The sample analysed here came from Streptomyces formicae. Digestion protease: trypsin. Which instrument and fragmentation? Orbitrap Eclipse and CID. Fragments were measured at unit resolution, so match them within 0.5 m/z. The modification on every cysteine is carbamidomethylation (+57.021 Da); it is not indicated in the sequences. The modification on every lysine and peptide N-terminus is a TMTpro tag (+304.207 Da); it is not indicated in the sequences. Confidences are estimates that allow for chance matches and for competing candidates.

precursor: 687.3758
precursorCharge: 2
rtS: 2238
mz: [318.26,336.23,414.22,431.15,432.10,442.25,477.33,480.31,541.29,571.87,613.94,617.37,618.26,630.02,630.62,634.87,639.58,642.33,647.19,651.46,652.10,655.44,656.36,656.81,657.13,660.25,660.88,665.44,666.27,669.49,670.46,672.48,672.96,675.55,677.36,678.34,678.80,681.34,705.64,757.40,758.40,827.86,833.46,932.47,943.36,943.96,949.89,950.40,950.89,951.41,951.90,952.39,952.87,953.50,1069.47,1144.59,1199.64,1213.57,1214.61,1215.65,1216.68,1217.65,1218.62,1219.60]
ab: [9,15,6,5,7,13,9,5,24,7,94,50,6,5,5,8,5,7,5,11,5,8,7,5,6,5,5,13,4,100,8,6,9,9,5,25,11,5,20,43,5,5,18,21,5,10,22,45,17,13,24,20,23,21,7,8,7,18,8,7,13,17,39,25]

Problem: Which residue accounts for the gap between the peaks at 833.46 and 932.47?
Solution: The gap equals 99.01 and corresponds to valine (V), which has a residue mass of 99.07.

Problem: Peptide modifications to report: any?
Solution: None.

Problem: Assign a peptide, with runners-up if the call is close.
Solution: HVTDVTNAGR - confident, 99%

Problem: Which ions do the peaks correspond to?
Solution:
y6	617.37
b4	757.40
parent-H2O++	678.34
b2	541.29
y9	932.47
y8	833.46
b1	442.25
b3	642.33
b9	1199.64
y6 isotope	618.26
a1	414.22
b4 isotope	758.40